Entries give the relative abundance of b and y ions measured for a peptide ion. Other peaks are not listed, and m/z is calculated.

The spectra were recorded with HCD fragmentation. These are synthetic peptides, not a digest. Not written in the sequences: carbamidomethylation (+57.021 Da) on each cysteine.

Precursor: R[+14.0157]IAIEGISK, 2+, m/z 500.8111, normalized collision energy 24
147.113: 260 [y1+], 234.145: 809 [y2+], 327.700: 70 [b6++], 347.229: 20 [y3+], 355.245: 20 [b3+]
384.242: 20 [b7++], 404.250: 270 [y4+], 427.758: 140 [b8++], 468.329: 30 [b4+], 533.293: 30 [y5+]
597.372: 330 [b5+], 654.393: 380 [b6+], 717.414: 20 [y7+], 767.477: 999 [b7+], 830.498: 30 [y8+]
854.509: 549 [b8+]

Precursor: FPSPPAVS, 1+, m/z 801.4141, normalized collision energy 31
245.128: 90 [b2+], 332.160: 40 [b3+], 373.208: 90 [y4+], 429.213: 60 [b4+], 470.261: 999 [y5+]
597.303: 40 [b6+], 654.346: 60 [y7+], 696.372: 60 [b7+]

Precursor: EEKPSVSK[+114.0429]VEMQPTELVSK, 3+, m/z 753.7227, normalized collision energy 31
147.113: 90 [y1+], 234.145: 200 [y2+], 259.092: 60 [b2+], 333.213: 90 [y3+], 387.224: 80 [y7++]
446.297: 70 [y4+], 575.340: 40 [y5+], 614.314: 40 [b10++], 670.341: 70 [b6+], 676.388: 60 [y6+]
679.835: 30 [b11++], 743.864: 40 [b12++], 757.373: 80 [b7+], 773.440: 999 [y7+], 795.414: 60 [y13++]
901.499: 130 [y8+], 936.990: 250 [y16++], 999.511: 40 [b8+], 1001.038: 50 [y17++], 1032.539: 280 [y9+]
1098.579: 40 [b9+], 1161.582: 250 [y10+], 1227.622: 40 [b10+], 1260.650: 100 [y11+]

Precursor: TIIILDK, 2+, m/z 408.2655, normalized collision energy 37
147.113: 490 [y1+], 215.139: 270 [b2+], 262.140: 999 [y2+], 328.223: 20 [b3+], 375.224: 759 [y3+]
488.308: 300 [y4+], 601.392: 250 [y5+]

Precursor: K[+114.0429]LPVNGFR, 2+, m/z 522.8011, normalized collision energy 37
175.119: 130 [y1+], 322.187: 10 [y2+], 345.190: 40 [y6++], 356.229: 110 [b2+], 379.209: 440 [y3+]
493.252: 70 [y4+], 592.320: 50 [y5+], 689.373: 999 [y6+], 802.457: 50 [y7+]

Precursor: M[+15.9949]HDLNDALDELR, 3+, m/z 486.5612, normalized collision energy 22
175.119: 30 [y1+], 266.640: 30 [y4++], 285.102: 20 [b2+], 288.203: 90 [y2+], 314.131: 50 [b5++]
323.182: 170 [y5++], 358.701: 20 [y6++], 371.645: 370 [b6++], 400.129: 20 [b3+], 407.163: 190 [b7++]
417.246: 150 [y3+], 463.705: 20 [b8++], 513.213: 60 [b4+], 521.219: 10 [b9++], 532.273: 999 [y4+]
627.255: 70 [b5+], 645.357: 769 [y5+], 716.394: 70 [y6+], 742.282: 440 [b6+], 813.320: 480 [b7+]
831.421: 30 [y7+], 926.404: 10 [b8+]

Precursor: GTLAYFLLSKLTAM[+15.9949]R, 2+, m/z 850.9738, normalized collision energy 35
159.076: 135 [b2+], 175.119: 288 [y1+], 272.160: 711 [b3+], 343.198: 999 [b4+], 393.191: 173 [y3+]
411.729: 38 [y7++], 468.271: 77 [y8++], 494.239: 250 [y4+], 506.261: 230 [b5+], 524.813: 135 [y9++]
598.347: 192 [y10++], 607.323: 327 [y5+], 653.329: 154 [b6+], 679.879: 192 [y11++], 715.397: 154 [y12++]
735.418: 192 [y6+], 766.413: 96 [b7+], 771.939: 58 [y13++], 822.450: 634 [y7+], 879.497: 38 [b8+]
935.534: 538 [y8+], 1048.618: 346 [y9+], 1195.687: 403 [y10+], 1207.708: 38 [b11+], 1358.750: 230 [y11+]
1429.787: 77 [y12+]

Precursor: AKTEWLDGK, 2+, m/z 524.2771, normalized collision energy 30
147.113: 320 [y1+], 200.139: 609 [b2+], 204.134: 599 [y2+], 301.187: 80 [b3+], 319.161: 240 [y3+]
365.200: 30 [b6++], 422.714: 210 [b7++], 430.230: 50 [b4+], 432.245: 130 [y4+], 488.759: 200 [y8++]
616.309: 60 [b5+], 618.325: 290 [y5+], 747.367: 250 [y6+], 844.420: 190 [b7+], 848.415: 999 [y7+]

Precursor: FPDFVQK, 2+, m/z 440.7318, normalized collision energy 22
147.113: 50 [y1+], 245.128: 70 [b2+], 275.171: 20 [y2+], 360.155: 30 [b3+], 367.198: 999 [y6++]
374.240: 20 [y3+], 507.224: 10 [b4+], 521.308: 40 [y4+], 606.292: 20 [b5+], 636.335: 240 [y5+]
733.388: 410 [y6+]

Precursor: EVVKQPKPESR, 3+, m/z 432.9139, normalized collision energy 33
175.119: 60 [y1+], 229.118: 60 [b2+], 244.627: 140 [y4++], 262.151: 310 [y2+], 308.674: 20 [y5++]
357.201: 40 [y6++], 391.194: 80 [y3+], 421.230: 40 [y7++], 485.277: 140 [y8++], 488.246: 999 [y4+]
534.812: 150 [y9++], 584.340: 30 [b5+], 616.341: 50 [y5+], 713.394: 450 [y6+], 841.453: 50 [y7+]